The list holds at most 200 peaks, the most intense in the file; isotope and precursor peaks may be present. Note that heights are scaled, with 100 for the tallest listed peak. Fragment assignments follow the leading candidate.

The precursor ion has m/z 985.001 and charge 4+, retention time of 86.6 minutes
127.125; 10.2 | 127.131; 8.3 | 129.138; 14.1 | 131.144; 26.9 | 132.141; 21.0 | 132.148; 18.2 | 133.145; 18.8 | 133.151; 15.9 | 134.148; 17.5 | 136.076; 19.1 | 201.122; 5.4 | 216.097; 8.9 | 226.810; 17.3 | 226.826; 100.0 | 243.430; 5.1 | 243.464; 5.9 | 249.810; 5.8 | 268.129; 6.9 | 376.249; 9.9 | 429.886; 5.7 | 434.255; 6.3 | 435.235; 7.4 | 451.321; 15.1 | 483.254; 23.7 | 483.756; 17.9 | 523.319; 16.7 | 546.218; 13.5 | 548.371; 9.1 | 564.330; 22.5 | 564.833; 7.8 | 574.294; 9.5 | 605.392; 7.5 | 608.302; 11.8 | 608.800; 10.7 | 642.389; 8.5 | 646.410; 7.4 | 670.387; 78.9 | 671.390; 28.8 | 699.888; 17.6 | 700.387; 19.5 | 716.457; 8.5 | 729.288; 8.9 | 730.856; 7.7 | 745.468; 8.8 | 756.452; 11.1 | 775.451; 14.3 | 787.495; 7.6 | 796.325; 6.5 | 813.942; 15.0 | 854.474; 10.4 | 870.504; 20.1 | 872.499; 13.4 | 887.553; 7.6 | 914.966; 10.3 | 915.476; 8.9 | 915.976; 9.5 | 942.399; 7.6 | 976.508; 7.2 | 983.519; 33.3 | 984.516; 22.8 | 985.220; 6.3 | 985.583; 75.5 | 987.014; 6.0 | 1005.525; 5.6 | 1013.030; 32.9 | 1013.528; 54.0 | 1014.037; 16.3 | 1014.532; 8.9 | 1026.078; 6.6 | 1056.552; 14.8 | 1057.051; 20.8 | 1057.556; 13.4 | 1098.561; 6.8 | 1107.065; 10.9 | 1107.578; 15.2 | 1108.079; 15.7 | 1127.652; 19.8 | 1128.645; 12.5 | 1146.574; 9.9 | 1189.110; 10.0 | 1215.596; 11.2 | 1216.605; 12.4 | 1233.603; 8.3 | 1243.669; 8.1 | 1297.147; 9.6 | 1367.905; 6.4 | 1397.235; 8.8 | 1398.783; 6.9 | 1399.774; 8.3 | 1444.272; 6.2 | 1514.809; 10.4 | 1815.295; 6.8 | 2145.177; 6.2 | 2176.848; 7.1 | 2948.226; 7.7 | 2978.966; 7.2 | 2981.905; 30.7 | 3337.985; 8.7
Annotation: 435.235: y3+, 1127.652: y6+, 564.330: y6++, 1398.783: y9+, 699.888: y9++, 813.942: y11++, 914.966: y13++, 1013.030: y15++, 1056.552: y16++, 1107.065: y17++, 376.249: b1+, 523.319: b2+, 670.387: b3+, 854.474: b5+, 1146.574: b7+, 1233.603: b8+, 1098.561: y17-NH3++, 1215.596: b8-H2O+, 642.389: a3+, 136.076: immonium Y, 127.125: reporter ion, 127.131: reporter ion, 129.138: reporter ion, 131.144: reporter ion, 132.141: reporter ion, 132.148: reporter ion, 133.145: reporter ion, 133.151: reporter ion, 134.148: reporter ion, 564.833: y6++ isotope, 671.390: b3+ isotope, 700.387: y9++ isotope, 915.476: y13++ isotope, 915.976: y13++ 2nd isotope, 1013.528: y15++ isotope, 1014.037: y15++ 2nd isotope, 1014.532: y15++ 3rd isotope, 1057.051: y16++ isotope, 1057.556: y16++ 2nd isotope, 1216.605: b8-H2O+ isotope, 1399.774: y9+ isotope
Proposed peptides:
  [+304.2071]-AFFPSEYSLSQYTSPVSDLDGVDYPK[+304.2071]PYR, 99%
Explained intensity: 48%
Backbone bonds with an ion: 14 of 28
Termini: one end was not made by the enzyme
Order taken from the database: P4-S5, E6-Y7, L9-Y12, P15-V16, S17-D18, L19-D20, G21-D23, Y24-K26, P27-R29

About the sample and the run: Proteolysis: trypsin. The measurements were made on Orbitrap Fusion Lumos.